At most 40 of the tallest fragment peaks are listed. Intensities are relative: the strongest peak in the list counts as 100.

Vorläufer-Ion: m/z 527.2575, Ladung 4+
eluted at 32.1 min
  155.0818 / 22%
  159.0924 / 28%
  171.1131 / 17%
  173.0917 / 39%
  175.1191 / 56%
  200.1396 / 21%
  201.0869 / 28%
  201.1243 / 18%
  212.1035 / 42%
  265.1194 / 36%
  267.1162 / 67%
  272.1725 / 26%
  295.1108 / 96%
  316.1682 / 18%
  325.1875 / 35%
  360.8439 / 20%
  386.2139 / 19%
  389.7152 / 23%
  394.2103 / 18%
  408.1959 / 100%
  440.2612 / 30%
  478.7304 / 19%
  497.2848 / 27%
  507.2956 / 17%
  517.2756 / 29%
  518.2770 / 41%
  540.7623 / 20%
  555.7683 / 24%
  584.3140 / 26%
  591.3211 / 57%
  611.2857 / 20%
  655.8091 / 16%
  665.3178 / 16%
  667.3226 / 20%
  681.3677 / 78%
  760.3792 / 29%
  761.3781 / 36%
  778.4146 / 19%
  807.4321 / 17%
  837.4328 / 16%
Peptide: none found
Observed mass: 2105.001 Da

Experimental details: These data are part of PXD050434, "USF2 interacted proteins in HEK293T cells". organism=Homo sapiens. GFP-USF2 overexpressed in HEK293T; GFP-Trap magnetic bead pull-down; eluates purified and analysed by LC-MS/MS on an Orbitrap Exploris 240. Sample conditions: strain: HEK293T; material: cells; genotype: overexpression of GFP-USF2; treatment: GFP-Trap pull-down (bait GFP-USF2); extract: GFP-Trap eluate. Digestion of the proteins employed trypsin. These are HCD spectra acquired on Orbitrap Exploris 240.